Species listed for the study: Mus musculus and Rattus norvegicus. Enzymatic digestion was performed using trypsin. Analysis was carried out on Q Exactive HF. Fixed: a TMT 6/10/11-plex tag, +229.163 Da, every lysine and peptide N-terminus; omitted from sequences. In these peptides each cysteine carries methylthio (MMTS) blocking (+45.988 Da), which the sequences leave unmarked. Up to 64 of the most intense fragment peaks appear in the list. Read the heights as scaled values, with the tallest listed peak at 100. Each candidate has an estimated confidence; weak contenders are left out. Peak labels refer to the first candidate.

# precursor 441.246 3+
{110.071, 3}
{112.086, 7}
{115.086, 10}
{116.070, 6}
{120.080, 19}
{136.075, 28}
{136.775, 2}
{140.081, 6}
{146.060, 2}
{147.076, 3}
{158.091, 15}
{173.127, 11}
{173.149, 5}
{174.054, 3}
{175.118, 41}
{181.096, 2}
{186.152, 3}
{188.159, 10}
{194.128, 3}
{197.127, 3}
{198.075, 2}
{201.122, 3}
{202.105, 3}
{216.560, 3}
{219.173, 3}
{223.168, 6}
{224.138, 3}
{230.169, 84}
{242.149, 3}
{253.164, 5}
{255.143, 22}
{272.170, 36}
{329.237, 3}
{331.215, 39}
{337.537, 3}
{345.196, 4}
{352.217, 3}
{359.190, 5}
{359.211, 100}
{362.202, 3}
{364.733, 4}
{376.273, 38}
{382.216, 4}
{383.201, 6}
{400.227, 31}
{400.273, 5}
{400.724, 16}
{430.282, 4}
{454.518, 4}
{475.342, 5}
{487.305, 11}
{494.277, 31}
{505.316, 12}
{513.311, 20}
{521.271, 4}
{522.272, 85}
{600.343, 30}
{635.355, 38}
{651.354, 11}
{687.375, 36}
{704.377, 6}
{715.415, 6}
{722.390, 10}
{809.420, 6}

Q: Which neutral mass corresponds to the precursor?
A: Evaluating 3 × (m/z − 1.00728) gives 1320.716 Da.

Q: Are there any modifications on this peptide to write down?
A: Nope.

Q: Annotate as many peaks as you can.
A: y(1) at 175.12 | y(2) at 272.17 | y(3) at 400.23 | y(4) at 513.31 | y(5) at 600.34 | y(6) at 687.38 | b(1) at 359.21 | b(2) at 522.27 | b(3) at 635.36 | b(4) at 722.39 | b(5) at 809.42 | y(1)-NH3 at 158.09 | y(2)-NH3 at 255.14 | y(3)-H2O at 382.22 | y(3)-NH3 at 383.20 | b(4)-H2O at 704.38 | a(1) at 331.22 | a(2) at 494.28 | int(LS-CO) at 173.13 | int(LS) at 201.12 | int(LQ) at 242.15 | Imm-R-NH3 at 112.09 | Imm-Y at 136.08 | whole tag at 230.17

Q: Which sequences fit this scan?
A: EYLSSLQPR, 0.99

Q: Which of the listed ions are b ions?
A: b1, b2, b3, b4 and b5.

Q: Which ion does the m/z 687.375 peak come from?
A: m/z 687.375 is labelled y(6), which refers to the last 6 residues (SSLQPR), charge 1+.

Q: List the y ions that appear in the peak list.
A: y1, y2, y3, y4, y5 and y6.

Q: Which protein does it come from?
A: THO complex subunit 5 homolog (Thoc5, Q68FX7, Rattus norvegicus), residues 224 to 232.